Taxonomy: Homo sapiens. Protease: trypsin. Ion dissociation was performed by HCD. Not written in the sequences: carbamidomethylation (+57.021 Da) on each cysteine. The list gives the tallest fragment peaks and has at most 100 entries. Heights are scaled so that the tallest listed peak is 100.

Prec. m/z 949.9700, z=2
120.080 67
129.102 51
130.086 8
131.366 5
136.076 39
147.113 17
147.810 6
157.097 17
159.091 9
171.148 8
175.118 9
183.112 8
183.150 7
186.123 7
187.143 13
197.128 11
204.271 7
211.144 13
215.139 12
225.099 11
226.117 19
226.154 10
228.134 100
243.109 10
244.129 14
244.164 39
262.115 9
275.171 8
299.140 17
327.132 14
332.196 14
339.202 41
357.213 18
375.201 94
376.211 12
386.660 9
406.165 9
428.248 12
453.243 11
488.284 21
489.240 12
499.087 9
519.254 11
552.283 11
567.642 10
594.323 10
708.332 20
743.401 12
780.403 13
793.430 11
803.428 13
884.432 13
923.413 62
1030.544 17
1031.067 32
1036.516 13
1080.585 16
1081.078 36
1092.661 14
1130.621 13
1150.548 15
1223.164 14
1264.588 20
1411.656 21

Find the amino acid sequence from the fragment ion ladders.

Charge 2+ and m/z 949.9700 put the neutral mass of the precursor at 1897.925 Da.

The y-ion series, read from the C-terminus, with a start of 19.018 (water plus a proton):
y1 147.113: +128.095 = K
y2 275.171: +128.058 = Q
y? 708.332: +433.161 = unidentified residues
y? 923.413: +215.081 = a gap that could be N + T, or Q + S
y? 1036.516: +113.103 = L/I
y? 1150.548: +114.032 = N
y? 1264.588: +114.040 = N
y? 1411.656: +147.068 = F
Taking the last y ion from MH+ leaves 487.28 = unidentified residues

From the N-terminus, the b series, with one proton (1.007) as its origin:
b? 157.097: +156.090 = a gap that could be R, or G + V
b? 228.134: +71.037 = A
b? 375.201: +147.067 = F
b? 488.284: +113.083 = L/I

That gives [gap 156.090]AFLFNNL[gap 215.081][gap 433.161]QK; these steps do not settle the rest. Leu and Ile weigh the same, so both are written L.

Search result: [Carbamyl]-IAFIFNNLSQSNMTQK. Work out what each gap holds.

Gap 156.090 -> [Carbamyl]-I (156.090)
Gap 215.081 -> SQ (215.091)
Gap 433.161 -> SNMT (433.163)
The peptide's calculated mass is 1897.936 Da.

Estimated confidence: 99%
Peak annotations: y(1) = 147.113 | y(2) = 275.171 | y(6) = 708.332 | y(8) = 923.413 | y(9) = 1036.516 | y(10) = 1150.548 | y(11) = 1264.588 | y(12) = 1411.656 | b(1) = 157.097 | b(2) = 228.134 | b(3) = 375.201 | b(4) = 488.284 | y(1)-17 = 130.086 | a(1) = 129.102 | int(FN) = 262.115 | int(AFI) = 332.196 | imm. F = 120.080